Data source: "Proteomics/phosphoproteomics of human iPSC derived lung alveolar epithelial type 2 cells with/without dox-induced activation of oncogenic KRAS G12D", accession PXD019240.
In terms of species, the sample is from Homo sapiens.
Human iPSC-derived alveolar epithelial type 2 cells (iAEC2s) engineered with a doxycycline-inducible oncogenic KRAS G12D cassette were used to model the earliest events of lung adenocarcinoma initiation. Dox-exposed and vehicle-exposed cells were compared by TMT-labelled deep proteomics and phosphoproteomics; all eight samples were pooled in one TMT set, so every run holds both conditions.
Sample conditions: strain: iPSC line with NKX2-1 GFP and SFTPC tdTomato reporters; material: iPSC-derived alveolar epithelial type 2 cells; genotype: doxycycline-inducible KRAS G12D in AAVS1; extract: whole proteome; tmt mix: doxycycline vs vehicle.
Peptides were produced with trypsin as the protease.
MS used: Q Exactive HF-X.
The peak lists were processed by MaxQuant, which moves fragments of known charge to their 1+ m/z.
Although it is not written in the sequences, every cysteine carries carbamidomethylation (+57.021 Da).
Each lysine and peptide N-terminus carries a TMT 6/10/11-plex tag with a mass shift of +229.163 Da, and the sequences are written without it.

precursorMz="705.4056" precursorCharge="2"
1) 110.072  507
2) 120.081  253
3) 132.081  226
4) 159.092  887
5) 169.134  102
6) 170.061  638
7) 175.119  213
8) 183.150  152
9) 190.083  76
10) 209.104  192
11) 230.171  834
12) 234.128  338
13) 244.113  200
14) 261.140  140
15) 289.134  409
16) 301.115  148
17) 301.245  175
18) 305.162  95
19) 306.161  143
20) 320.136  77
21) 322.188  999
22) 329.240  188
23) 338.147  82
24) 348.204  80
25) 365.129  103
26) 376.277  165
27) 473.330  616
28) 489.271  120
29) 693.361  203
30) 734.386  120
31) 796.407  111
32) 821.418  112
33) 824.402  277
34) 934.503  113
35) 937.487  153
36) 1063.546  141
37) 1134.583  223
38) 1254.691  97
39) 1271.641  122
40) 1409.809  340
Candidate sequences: {"VCFGMLPK": "very strong"}
Mods: only the fixed ones; Molecular formula: C59[13C]8H110N12[15N]2O14S2; Error: -0.7 ppm; Precursor neutral mass: 1408.797 Da; Order not shown by the fragments: F3-G4
Fragment annotation:
376.277  y1
473.330  y2
329.240  b1
489.271  b2
693.361  b4
824.402  b5
937.487  b6
301.245  a1
796.407  a5
1409.809  p
365.129  int(CFG)
120.081  imm(F)
230.171  cleaved tag